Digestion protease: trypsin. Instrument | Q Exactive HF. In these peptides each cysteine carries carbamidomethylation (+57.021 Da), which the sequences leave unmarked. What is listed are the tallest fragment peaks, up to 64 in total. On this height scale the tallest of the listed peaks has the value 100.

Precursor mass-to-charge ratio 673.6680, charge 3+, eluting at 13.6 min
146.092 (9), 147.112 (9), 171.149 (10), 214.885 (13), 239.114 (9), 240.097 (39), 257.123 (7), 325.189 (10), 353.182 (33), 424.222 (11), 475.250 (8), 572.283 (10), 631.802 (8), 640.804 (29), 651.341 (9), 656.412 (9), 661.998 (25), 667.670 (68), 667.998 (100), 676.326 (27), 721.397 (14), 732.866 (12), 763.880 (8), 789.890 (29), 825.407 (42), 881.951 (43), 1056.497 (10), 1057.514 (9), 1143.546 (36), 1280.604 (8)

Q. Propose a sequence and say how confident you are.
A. {"QQLANLAHSGGSHKDQAEK": "90%"}

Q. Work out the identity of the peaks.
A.
147.112  y1
475.250  y4
1143.546  y11
572.283  y11(2+)
1280.604  y12
640.804  y12(2+)
676.326  y13(2+)
732.866  y14(2+)
789.890  y15(2+)
825.407  y16(2+)
881.951  y17(2+)
257.123  b2
631.802  y12-18(2+)
239.114  b2-18
240.097  b2-17
353.182  b3-17
424.222  b4-17
651.341  b6-17
721.397  b7-18
763.880  b15-18(2+)
667.670  prec-18(3+)
667.998  prec-17(3+)

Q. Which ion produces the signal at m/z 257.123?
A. The m/z 257.123 peak is b2, meaning the first 2 residues (QQ), charge 1+.

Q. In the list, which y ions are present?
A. y1, y4, y11, y12, y13, y14, y15, y16 and y17.

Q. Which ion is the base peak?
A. The peak at m/z 667.998 is the ion prec-17(3+), which here means the whole peptide after loss of ammonia.

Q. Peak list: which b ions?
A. b2.